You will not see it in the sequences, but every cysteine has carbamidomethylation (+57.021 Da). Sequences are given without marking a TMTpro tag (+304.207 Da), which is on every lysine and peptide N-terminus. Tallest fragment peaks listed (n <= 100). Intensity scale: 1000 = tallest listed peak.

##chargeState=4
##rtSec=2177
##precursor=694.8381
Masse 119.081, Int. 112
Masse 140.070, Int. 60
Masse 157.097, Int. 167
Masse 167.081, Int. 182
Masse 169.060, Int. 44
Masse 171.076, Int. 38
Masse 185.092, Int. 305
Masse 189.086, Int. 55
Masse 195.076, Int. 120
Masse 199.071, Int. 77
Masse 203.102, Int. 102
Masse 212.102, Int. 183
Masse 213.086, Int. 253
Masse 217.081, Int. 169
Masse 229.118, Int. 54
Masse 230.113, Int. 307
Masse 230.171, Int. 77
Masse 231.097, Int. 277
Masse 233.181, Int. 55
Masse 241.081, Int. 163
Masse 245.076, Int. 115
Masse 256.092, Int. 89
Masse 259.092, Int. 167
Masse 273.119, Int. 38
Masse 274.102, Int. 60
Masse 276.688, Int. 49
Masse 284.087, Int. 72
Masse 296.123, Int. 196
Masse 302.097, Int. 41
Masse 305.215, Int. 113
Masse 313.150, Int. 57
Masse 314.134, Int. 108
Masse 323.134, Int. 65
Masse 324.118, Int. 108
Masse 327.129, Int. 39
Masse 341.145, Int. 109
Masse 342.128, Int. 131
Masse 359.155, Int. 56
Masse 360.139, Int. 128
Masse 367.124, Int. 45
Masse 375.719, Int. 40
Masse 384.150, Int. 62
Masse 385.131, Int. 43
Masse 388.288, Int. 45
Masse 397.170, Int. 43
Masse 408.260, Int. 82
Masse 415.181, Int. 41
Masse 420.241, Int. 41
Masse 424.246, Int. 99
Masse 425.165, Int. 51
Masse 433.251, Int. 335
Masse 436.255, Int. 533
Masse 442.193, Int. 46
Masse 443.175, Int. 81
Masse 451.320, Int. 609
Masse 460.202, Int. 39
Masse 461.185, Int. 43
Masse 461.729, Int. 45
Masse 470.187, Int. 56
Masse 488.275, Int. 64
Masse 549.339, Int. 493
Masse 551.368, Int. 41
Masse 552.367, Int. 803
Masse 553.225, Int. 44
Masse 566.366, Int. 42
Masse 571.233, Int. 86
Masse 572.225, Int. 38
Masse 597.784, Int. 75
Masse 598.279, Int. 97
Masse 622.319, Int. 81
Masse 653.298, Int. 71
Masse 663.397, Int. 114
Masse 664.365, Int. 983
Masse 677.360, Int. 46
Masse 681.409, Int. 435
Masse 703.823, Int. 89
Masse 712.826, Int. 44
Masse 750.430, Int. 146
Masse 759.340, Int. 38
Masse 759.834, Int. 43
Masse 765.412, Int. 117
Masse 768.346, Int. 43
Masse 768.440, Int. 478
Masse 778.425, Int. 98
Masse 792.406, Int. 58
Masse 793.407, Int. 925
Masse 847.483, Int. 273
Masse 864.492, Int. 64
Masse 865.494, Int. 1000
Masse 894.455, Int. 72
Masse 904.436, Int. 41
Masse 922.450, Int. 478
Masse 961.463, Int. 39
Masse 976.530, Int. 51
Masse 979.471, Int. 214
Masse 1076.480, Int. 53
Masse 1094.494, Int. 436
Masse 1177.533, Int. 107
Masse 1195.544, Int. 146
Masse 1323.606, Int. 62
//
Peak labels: 451.320 y1, 552.367 y2, 276.688 y2++, 681.409 y3, 768.440 y4, 865.494 y5, 433.251 y5++, 436.255 b1, 549.339 b2, 664.365 b3, 793.407 b4, 922.450 b5, 979.471 b6, 1094.494 b7, 1195.544 b8, 1323.606 b9, 663.397 y3-H2O, 750.430 y4-H2O, 375.719 y4-H2O++, 847.483 y5-H2O, 424.246 y5-H2O++, 976.530 y6-NH3, 488.275 y6-H2O++, 904.436 b5-H2O, 961.463 b6-H2O, 1076.480 b7-H2O, 1177.533 b8-H2O, 408.260 a1, 765.412 a4, 894.455 a5, 157.097 int. PS-CO, 167.081 int. PS-H2O, 185.092 int. PS, 189.086 int. DT-CO, 199.071 int. DT-H2O, 203.102 int. TE-CO, 212.102 int. TQ-H2O, 213.086 int. TE-H2O, 217.081 int. DT, 229.118 int. LD, 230.113 int. TQ, 231.097 int. TE, 241.081 int. EE-H2O, 245.076 int. DE, 256.092 int. GDT-H2O, 259.092 int. EE, 274.102 int. GDT, 284.087 int. EGD-H2O, 296.123 int. PSE-H2O, 302.097 int. EGD, 313.150 int. QPS, 314.134 int. PSE, 341.145 int. QTE-H2O, 342.128 int. TEE-H2O, 359.155 int. QTE, 360.139 int. TEE, 415.181 int. PSET, 442.193 int. QPSE, 460.202 int. TQTE, 461.185 int. TEET, 305.215 tag ion
Putative peptide: MLDEEGDTQTEETQPSETK
Match confidence: very strong, 99%
Molecular formula: C102[13C]14H188N24[15N]4O47S; Calculated mass: 2775.3253 Da; Protein: Eukaryotic translation initiation factor 2 subunit 2 (EIF2S2, P20042); Taxon: Homo sapiens; Order taken from the database: T10-Q14

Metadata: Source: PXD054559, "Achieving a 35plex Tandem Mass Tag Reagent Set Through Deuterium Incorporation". Sample source (organism): Homo sapiens. Conditions of this sample: material: cells. The digesting enzyme was trypsin. Dissociation method: HCD.